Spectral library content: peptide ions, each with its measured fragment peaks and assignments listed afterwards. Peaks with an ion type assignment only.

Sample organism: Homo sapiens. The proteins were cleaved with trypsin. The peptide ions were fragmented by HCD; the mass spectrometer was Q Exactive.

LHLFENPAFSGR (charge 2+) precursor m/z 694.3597
175.119: 41 "y1",
223.155: 248 "a2",
232.140: 16 "y2",
233.165: 21 "int(LF-CO)",
251.150: 1000 "b2",
261.160: 14 "int(LF)",
319.172: 32 "y3",
346.224: 43 "b3-H2O",
364.234: 372 "b3",
398.218: 16 "int(HLF)",
466.241: 29 "y4",
511.303: 19 "b4",
527.263: 19 "int(HLFE)",
537.281: 18 "y5",
617.305: 31 "y6-NH3",
628.811: 16 "y11-H2O++",
634.331: 208 "y6",
637.817: 130 "y11++",
640.347: 18 "b5",
731.350: 28 "y7-NH3",
748.373: 192 "y7",
754.389: 24 "b6",
859.412: 21 "y8-H2O",
877.416: 191 "y8",
1024.485: 538 "y9",
1120.548: 19 "y10-NH3",
1137.569: 662 "y10"
Chance of being right: 0.99

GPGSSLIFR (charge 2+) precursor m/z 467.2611
127.087: 420 "a2",
155.081: 303 "b2",
158.092: 39 "y1-NH3",
175.119: 181 "y1",
212.103: 111 "b3",
224.103: 35 "int(PGS-H2O)",
242.114: 43 "int(PGS)",
271.140: 42 "a4",
281.124: 62 "b4-H2O",
299.134: 41 "b4",
305.161: 98 "y2-NH3",
322.187: 122 "y2",
345.177: 36 "int(GSSL)",
418.240: 41 "y3-NH3",
429.746: 60 "y8-H2O++",
435.272: 169 "y3",
438.750: 136 "y8++",
458.257: 95 "p-H2O++",
548.356: 177 "y4",
635.387: 377 "y5",
704.406: 28 "y6-H2O",
722.419: 255 "y6",
761.430: 100 "y7-H2O",
779.440: 1000 "y7"
Chance of being right: 0.99